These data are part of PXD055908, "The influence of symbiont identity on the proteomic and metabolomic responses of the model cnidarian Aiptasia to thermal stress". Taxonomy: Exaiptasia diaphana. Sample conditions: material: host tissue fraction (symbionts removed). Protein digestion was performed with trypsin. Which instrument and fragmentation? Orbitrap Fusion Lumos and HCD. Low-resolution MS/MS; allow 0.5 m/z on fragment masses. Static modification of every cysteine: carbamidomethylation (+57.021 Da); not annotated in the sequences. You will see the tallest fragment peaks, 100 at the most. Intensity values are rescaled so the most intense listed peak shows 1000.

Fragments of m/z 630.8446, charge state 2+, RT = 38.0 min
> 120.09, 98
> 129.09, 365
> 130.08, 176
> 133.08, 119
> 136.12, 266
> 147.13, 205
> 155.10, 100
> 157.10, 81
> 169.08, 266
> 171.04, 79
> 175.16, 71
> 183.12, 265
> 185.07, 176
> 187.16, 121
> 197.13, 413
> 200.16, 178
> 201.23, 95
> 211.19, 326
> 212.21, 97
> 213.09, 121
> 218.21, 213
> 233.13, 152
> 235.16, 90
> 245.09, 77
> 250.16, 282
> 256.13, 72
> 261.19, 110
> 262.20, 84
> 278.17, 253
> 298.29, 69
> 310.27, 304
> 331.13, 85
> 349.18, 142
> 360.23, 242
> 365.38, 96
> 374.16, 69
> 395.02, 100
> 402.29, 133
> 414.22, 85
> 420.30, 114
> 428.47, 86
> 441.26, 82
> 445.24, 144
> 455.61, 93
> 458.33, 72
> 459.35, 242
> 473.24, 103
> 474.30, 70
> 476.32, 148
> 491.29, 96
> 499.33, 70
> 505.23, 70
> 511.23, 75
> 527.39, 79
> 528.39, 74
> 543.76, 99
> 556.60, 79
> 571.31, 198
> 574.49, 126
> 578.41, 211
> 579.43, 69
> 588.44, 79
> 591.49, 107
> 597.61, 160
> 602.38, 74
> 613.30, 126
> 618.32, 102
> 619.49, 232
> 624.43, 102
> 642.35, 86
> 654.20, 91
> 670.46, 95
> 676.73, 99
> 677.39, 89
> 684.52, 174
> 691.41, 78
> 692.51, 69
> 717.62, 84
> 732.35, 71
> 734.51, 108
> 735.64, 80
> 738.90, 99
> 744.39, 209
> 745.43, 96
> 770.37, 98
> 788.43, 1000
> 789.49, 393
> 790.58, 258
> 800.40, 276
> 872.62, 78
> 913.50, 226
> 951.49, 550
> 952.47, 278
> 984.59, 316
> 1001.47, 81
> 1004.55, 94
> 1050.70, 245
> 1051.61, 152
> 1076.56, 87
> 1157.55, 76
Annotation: {"y1": 147.13, "y2": 218.21, "y4": 420.30, "y5": 491.29, "y6": 578.41, "y7": 691.41, "y8": 788.43, "y9": 951.49, "y9²⁺": 476.32, "y10": 1050.70, "y11²⁺": 574.49, "b2": 211.19, "b3": 310.27, "y1-H2O": 129.09, "y2-H2O": 200.16, "y4-H2O": 402.29, "a2": 183.12, "a4": 445.24, "b4 or y5-H2O": 473.24, "immonium Y": 136.12, "y6 isotope": 579.43, "y8 isotope": 789.49, "y9 isotope": 952.47, "y10 isotope": 1051.61}
Candidate: LPVYPISASDAK
Probability: 99%
Modifications: none
Error: -1.2 ppm
Share of listed intensity explained: 39%
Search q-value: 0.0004
Observed mass: 1259.675 Da
Stretches of unproven order: S9-D10